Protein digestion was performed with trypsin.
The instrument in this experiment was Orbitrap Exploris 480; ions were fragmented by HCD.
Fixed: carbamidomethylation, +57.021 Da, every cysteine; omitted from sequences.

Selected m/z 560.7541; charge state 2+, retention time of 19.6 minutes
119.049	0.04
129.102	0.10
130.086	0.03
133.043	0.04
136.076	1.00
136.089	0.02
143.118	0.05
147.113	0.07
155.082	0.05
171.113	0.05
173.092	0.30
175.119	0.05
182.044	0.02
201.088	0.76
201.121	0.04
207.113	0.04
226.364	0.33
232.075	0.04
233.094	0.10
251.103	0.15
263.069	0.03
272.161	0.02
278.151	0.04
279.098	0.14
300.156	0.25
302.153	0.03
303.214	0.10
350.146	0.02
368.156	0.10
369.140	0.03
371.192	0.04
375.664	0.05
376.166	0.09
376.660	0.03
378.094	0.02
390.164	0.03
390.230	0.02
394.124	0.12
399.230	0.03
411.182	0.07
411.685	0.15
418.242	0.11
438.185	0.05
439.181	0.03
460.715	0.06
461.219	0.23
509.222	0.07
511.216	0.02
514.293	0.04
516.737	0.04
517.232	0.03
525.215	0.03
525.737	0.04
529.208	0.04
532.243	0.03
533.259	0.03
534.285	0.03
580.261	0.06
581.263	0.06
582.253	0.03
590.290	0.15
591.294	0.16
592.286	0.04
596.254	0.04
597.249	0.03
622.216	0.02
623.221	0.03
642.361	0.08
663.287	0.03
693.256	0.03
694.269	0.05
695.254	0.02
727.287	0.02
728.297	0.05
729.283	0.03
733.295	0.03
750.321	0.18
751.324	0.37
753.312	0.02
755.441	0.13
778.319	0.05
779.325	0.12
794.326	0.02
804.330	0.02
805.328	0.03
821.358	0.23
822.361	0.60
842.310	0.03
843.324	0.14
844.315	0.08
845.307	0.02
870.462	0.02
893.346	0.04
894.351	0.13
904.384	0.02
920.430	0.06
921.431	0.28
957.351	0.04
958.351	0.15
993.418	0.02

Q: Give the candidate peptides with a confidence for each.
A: AEVACGDDRK
Probability: 99%
Also possible: -

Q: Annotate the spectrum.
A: [(129.102, "y1-H2O"), (130.086, "y1-NH3"), (133.043, "immonium C(cam)"), (147.113, "y1"), (173.092, "a2"), (201.088, "b2"), (272.161, "a3"), (300.156, "b3"), (303.214, "y2"), (371.192, "b4"), (375.664, "y6++"), (411.182, "y7++"), (418.242, "y3"), (460.715, "y8++"), (590.290, "y5"), (733.295, "y6-NH3"), (750.321, "y6"), (804.330, "y7-NH3"), (821.358, "y7"), (920.430, "y8")]

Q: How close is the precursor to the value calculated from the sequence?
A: The deviation from the calculated m/z of 560.7562 is -3.8 ppm.